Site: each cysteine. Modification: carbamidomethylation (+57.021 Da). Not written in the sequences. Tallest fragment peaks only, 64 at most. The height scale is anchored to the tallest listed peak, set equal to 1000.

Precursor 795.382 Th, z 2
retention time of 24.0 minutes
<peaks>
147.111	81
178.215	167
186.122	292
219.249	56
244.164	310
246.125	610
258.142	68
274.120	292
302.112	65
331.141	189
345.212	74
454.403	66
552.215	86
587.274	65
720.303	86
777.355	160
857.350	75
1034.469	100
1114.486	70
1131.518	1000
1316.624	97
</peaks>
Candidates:
* CIGKPGGSLDNSEQK, high, 90%
Chemical formula: C64H108N20O25S | Calculated mass: 1588.7515 Da | Bonds covered: 6 of 14 | Species: Homo sapiens | Measured neutral mass: 1588.749 Da | Residues whose order the peaks leave open: C1-I2, G6-L9, D10-Q14
Peaks accounted for:
<peaks>
147.111	81 <y1>
178.215	167 <unassigned>
186.122	292 <internal GK>
219.249	56 <unassigned>
244.164	310 <unassigned>
246.125	610 <a2>
258.142	68 <y2-NH3>
274.120	292 <b2>
302.112	65 <unassigned>
331.141	189 <b3>
345.212	74 <unassigned>
454.403	66 <unassigned>
552.215	86 <unassigned>
587.274	65 <y5-H2O>
720.303	86 <y6>
777.355	160 <unassigned>
857.350	75 <unassigned>
1034.469	100 <y10>
1114.486	70 <y11-NH3>
1131.518	1000 <y11>
1316.624	97 <y13>
</peaks>

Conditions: Sample species: Homo sapiens. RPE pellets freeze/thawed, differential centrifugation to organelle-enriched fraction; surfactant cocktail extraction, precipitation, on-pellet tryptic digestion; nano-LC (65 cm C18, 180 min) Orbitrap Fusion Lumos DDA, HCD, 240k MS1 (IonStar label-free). Protein cleavage by trypsin. The spectra were recorded on Orbitrap Fusion Lumos.